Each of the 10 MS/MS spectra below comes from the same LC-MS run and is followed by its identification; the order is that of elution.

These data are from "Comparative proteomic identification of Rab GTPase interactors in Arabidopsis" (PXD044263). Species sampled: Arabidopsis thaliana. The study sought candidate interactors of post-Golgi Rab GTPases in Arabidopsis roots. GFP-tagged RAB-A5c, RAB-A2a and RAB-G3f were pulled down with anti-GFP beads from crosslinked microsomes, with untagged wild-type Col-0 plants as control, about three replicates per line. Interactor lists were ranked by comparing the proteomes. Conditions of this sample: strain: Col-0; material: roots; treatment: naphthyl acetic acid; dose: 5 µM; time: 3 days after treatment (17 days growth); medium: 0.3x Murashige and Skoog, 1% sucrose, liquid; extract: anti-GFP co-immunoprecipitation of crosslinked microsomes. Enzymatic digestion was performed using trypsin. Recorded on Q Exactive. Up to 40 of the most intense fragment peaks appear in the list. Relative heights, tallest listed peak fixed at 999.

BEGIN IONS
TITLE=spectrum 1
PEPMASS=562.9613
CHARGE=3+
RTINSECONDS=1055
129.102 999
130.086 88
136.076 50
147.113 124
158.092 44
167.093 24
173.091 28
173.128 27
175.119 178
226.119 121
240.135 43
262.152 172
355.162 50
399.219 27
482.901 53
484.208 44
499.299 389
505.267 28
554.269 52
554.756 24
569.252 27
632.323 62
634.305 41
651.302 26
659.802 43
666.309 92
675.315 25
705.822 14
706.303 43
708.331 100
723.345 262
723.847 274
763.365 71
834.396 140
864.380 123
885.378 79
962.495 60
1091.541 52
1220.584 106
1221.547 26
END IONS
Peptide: LKPQEEKAEEDRSK
Match confidence: 99%
Mods: none
Matched intensity: 57%
Backbone bonds with an ion: 9 of 13
Precursor neutral mass: 1685.862 Da
Marked peaks:
129.102,y1-H2O
130.086,y1-NH3
147.113,y1
355.162,internal PQE
484.208,internal PQEE
505.267,y4
634.305,y5
666.309,y11-NH3^2
723.345,y12^2
723.847,y12^2+i
763.365,y6
834.396,y7
962.495,y8
1091.541,y9
1220.584,y10

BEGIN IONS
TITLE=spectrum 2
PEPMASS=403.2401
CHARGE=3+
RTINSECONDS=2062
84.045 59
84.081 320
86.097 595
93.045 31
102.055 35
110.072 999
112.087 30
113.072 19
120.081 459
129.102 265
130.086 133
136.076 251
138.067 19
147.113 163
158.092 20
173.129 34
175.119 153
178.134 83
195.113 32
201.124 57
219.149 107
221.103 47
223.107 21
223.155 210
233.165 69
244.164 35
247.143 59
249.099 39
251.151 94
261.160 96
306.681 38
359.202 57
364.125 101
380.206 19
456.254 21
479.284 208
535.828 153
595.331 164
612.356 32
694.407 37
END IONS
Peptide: HLFVVPRPSR
Match confidence: 99%
Mods: none
Matched intensity: 66%
Backbone bonds with an ion: 5 of 9
Precursor neutral mass: 1206.698 Da
Marked peaks:
86.097,imm. L/I
110.072,imm. H
112.087,imm. R-NH3
120.081,imm. F
158.092,y1-NH3
175.119,y1
219.149,internal FV-CO
223.155,a2
233.165,internal LF-CO
247.143,internal FV
251.151,b2
261.160,internal LF
306.681,y5^2
359.202,y3
380.206,b3-H2O
479.284,y8^2
535.828,y9^2
595.331,y5-NH3
612.356,y5

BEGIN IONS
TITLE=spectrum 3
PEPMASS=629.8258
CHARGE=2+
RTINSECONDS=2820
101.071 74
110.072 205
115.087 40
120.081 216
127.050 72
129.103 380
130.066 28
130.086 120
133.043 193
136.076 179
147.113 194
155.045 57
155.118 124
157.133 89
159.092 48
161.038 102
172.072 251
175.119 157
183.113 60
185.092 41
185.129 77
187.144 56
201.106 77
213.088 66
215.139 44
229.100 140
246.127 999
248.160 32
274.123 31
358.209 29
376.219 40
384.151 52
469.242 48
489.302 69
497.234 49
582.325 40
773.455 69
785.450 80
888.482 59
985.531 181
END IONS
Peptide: C[Carbamidomethyl]LPDGNLLQTK
Match confidence: 99%
Mods: carbamidomethylation on C1
Matched intensity: 60%
Backbone bonds with an ion: 7 of 10
Precursor neutral mass: 1257.637 Da
Marked peaks:
101.071,imm. Q
129.103,y1-H2O
130.086,y1-NH3
133.043,a1
147.113,y1
172.072,internal GN
185.092,internal PD-CO
213.088,internal PD
246.127,a2
248.160,y2
274.123,b2
358.209,y3-H2O
376.219,y3
384.151,internal PDGN
489.302,y4
497.234,internal PDGNL
773.455,y7
888.482,y8
985.531,y9

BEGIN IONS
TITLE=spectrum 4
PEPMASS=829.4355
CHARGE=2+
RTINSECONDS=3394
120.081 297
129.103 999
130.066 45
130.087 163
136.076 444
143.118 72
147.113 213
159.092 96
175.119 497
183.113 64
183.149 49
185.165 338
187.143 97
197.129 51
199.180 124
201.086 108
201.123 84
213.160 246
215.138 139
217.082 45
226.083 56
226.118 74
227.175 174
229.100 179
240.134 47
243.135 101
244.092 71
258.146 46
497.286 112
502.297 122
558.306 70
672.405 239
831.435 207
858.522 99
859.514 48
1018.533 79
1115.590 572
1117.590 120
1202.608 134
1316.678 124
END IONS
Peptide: VLENSPC[Carbamidomethyl]SVGILVDR
Match confidence: 99%
Mods: carbamidomethylation on C7
Matched intensity: 35%
Backbone bonds with an ion: 8 of 14
Precursor neutral mass: 1656.856 Da
Marked peaks:
175.119,y1
185.165,a2
213.160,b2
502.297,y4
558.306,y10^2
672.405,y6
1018.533,y9
1115.590,y10
1202.608,y11
1316.678,y12

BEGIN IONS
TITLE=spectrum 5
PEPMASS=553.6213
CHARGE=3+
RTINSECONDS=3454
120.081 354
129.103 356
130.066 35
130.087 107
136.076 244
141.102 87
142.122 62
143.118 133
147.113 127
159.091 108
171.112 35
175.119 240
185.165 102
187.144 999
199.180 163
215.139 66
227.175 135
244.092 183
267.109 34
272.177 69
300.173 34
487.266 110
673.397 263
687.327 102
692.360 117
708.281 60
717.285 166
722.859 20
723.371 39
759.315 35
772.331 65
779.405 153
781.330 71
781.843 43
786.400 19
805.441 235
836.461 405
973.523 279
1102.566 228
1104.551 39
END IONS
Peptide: TIGDAVEHYSQLGLR
Match confidence: 99%
Mods: none
Matched intensity: 55%
Backbone bonds with an ion: 7 of 14
Precursor neutral mass: 1657.842 Da
Marked peaks:
136.076,imm. Y
143.118,internal IG-CO
171.112,internal IG
175.119,y1
187.144,a2
215.139,b2
244.092,internal GDA
267.109,internal EH
487.266,y8^2
673.397,y6
722.859,y13^2
779.405,y14^2
836.461,y7
973.523,y8
1102.566,y9

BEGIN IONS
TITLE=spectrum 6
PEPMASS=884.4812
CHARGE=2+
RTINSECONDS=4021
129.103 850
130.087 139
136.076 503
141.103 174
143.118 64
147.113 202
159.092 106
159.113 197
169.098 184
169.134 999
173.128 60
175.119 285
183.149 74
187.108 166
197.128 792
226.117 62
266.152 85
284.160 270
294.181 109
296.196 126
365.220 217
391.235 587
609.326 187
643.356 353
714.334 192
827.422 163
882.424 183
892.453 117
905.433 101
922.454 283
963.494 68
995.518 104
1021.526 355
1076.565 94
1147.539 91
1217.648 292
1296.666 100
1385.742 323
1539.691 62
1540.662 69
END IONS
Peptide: SVPVPAPVVSSDEIPFK
Match confidence: 99%
Mods: none
Matched intensity: 50%
Backbone bonds with an ion: 9 of 16
Precursor neutral mass: 1766.948 Da
Marked peaks:
129.103,y1-H2O
130.087,y1-NH3
147.113,y1
159.113,a2
169.098,b2-H2O
187.108,b2
266.152,b3-H2O
284.160,b3
294.181,y2
296.196,internal VPV
365.220,b4-H2O
391.235,y3
609.326,y11^2
905.433,y8-NH3
922.454,y8
1021.526,y9
1217.648,y11
1385.742,y13

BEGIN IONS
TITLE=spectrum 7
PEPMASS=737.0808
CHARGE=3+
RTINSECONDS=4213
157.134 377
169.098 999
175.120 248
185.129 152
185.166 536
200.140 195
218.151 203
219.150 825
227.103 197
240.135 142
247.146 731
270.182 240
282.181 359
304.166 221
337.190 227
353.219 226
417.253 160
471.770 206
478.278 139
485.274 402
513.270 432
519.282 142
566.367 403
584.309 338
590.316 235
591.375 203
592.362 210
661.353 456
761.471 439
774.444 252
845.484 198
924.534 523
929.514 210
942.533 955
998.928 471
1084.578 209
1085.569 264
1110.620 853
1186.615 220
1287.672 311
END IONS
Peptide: VFVGLPTTGGVAPAPAIAATEAKA
Match confidence: 90%
Mods: none
Matched intensity: 57%
Backbone bonds with an ion: 10 of 23
Precursor neutral mass: 2208.221 Da
Marked peaks:
200.140,y2-H2O
218.151,y2
219.150,a2
240.135,internal APA
247.146,b2
270.182,internal VGL
282.181,internal PAI
304.166,internal FVG
337.190,internal APAP
353.219,internal APAI
417.253,internal FVGL
471.770,y10^2
513.270,internal PTTGGV
519.282,y5
590.316,y6
661.353,y7
774.444,y8
845.484,y9
924.534,y10-H2O
929.514,b10
942.533,y10
1110.620,y12

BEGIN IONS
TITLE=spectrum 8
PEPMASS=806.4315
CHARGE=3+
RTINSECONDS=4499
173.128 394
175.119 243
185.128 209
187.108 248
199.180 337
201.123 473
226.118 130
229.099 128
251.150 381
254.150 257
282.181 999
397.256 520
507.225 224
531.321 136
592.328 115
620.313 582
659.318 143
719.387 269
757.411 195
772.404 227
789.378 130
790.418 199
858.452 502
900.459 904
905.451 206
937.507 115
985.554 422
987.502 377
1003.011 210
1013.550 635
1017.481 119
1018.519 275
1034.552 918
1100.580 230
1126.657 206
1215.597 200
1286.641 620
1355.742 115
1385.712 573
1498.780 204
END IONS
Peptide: VSLISGPQHLVADLETC[Carbamidomethyl]SLHLK
Match confidence: 99%
Mods: carbamidomethylation on C17
Matched intensity: 36%
Backbone bonds with an ion: 11 of 21
Precursor neutral mass: 2416.273 Da
Marked peaks:
187.108,b2
282.181,b3-H2O
397.256,y3
757.411,y6
858.452,y7
987.502,y8
1003.011,y18^2
1100.580,y9
1215.597,y10
1286.641,y11
1385.712,y12
1498.780,y13

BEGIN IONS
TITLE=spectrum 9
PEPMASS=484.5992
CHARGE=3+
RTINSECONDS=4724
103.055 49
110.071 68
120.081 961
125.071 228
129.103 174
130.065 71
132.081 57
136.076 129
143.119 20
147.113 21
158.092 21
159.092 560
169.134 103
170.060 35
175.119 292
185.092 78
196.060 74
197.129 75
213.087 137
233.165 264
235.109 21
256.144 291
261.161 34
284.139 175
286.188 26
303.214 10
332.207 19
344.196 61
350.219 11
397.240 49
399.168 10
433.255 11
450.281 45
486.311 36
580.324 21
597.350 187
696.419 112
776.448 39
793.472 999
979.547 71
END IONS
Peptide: LFDPWPVFFKR
Match confidence: 99%
Mods: none
Matched intensity: 82%
Backbone bonds with an ion: 8 of 10
Precursor neutral mass: 1450.776 Da
Marked peaks:
120.081,imm. F
158.092,y1-NH3
159.092,imm. W
169.134,internal PV-CO
175.119,y1
185.092,internal DP-CO
197.129,internal PV
213.087,internal DP
233.165,a2
256.144,internal PW-CO
261.161,b2
284.139,internal PW
286.188,y2-NH3
303.214,y2
344.196,internal PVF
397.240,y6^2
399.168,internal DPW
433.255,y3-NH3
450.281,y3
580.324,y4-NH3
597.350,y4
696.419,y5
776.448,y6-NH3
793.472,y6
979.547,y7

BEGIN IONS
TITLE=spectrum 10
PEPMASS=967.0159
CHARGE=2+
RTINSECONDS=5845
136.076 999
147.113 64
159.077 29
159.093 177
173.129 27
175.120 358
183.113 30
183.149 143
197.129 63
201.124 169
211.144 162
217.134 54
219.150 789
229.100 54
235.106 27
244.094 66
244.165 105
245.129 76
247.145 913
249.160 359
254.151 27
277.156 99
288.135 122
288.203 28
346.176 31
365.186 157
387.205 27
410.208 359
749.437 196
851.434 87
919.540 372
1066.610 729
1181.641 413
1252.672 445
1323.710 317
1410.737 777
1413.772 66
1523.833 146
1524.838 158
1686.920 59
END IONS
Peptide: FVYISAADFGLANYLLR
Match confidence: 99%
Mods: none
Matched intensity: 83%
Backbone bonds with an ion: 11 of 16
Precursor neutral mass: 1932.017 Da
Marked peaks:
136.076,imm. Y
159.077,internal SA
173.129,internal IS-CO
175.120,y1
183.113,internal IS-H2O
201.124,internal IS
219.150,a2
247.145,b2
249.160,internal YI-CO
277.156,internal YI
288.203,y2
410.208,b3
749.437,y6
919.540,y8
1066.610,y9
1181.641,y10
1252.672,y11
1323.710,y12
1410.737,y13
1523.833,y14
1524.838,y14+i